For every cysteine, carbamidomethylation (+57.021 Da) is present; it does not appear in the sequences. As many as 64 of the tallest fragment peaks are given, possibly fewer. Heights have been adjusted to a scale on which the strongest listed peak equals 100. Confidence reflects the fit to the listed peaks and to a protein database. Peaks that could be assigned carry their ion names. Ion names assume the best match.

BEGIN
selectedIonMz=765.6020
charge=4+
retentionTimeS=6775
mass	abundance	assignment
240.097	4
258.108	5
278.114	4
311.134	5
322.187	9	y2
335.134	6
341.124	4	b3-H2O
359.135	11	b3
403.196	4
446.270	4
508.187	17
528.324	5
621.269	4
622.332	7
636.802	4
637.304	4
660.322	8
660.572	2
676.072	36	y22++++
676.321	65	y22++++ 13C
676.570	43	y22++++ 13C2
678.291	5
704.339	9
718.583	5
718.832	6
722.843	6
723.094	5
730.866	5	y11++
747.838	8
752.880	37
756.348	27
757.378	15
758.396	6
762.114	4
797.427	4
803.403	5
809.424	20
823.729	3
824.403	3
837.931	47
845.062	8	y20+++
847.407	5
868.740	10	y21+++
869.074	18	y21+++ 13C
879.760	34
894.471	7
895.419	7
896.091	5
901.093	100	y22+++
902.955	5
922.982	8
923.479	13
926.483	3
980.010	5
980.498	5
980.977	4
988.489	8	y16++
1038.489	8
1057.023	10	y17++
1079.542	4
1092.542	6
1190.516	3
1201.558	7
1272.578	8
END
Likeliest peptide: DGWPAM(+15.99)CIHGDKSQPERDWVLNEFR (0.90)
Formula: C133H195N39O41S2 | Error: -0.8 ppm | Matched intensity: 43% | Source protein: Probable ATP-dependent RNA helicase DDX17 (DDX17, Q92841) | Measured neutral mass: 3058.379 Da

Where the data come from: Taxonomy: Homo sapiens. Recorded for this sample: strain: HEK293T; material: cells. Proteins were subjected to digestion with trypsin. Which fragmentation method? HCD.